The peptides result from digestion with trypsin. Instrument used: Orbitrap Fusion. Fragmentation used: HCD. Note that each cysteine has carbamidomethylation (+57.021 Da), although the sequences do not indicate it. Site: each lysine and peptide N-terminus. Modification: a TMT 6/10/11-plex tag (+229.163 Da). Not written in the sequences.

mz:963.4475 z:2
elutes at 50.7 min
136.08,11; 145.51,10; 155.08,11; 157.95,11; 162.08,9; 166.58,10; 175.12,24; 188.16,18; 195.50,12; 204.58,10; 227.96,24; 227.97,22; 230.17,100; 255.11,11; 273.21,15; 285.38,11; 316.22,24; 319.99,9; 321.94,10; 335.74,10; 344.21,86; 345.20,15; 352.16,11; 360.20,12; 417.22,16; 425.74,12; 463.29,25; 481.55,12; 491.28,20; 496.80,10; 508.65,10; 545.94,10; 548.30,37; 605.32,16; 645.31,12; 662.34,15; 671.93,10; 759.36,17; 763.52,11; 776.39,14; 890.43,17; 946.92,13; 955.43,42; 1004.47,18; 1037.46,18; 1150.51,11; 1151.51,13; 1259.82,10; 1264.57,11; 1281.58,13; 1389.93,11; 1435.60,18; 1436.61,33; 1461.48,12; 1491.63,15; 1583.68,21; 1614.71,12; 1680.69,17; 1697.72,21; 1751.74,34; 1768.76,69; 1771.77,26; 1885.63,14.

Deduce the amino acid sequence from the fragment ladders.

The precursor m/z of 963.4475 at charge 2+ translates to a neutral mass of 1924.880 Da.

With water plus a proton (19.018) as the starting point, the y ladder from the C-terminus reads:
y1 175.12: +156.10 = R
y3 360.20: +185.08 = a gap that fits A + N, or G + Q (order open)
y4 417.22: +57.02 = G
y6 645.31: +228.09 = a gap that fits M + P, or N + N (order open)
y ion 759.36: +114.05 = tentatively N, or G + G
y ion 1150.51: +391.15 = a gap (residues unknown)
y ion 1264.57: +114.06 = N
From the last y ion to the intact peptide (MH+): 661.32 = a gap (residues unknown)

Stepping through the b ions from the N-terminus, beginning from a proton (1.007):
b1 344.21: +343.20 = N with the terminal +229.16
b2 491.28: +147.07 = F
b3 548.30: +57.02 = G
b4 605.32: +57.02 = G
b5 662.34: +57.02 = G
b6 776.39: +114.05 = N
b7 890.43: +114.04 = N
b8 1004.47: +114.04 = N
b ion 1281.58: +277.11 = a gap that fits N + Y (order open)

Between the cleavages of b 1004.47 and y 759.36, by the precursor mass: 163.06 = Y

Combined: NFGGGNNNY<gap 114.05><gap 228.09>G<gap 185.08>R. These steps give only the mass of each gap.

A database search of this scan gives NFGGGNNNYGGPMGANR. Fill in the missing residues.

GG accounts for the 114.05 gap (calc. 114.043).
PM accounts for the 228.09 gap (calc. 228.093).
AN accounts for the 185.08 gap (calc. 185.080).
The peptide's calculated mass is 1924.880 Da.

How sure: 99%
Peak labels: {"imm Y": 136.08, "y1": 175.12, "cleaved tag": 230.17, "a1": 316.22, "b1": 344.21, "y3": 360.20, "y4": 417.22, "a2": 463.29, "b2": 491.28, "b3": 548.30, "b4": 605.32, "y6": 645.31, "b5": 662.34, "y8": 759.36, "b6": 776.39, "b7": 890.43, "b8": 1004.47, "y11": 1150.51, "y11 iso1": 1151.51, "y12": 1264.57, "b11": 1281.58, "y15": 1435.60}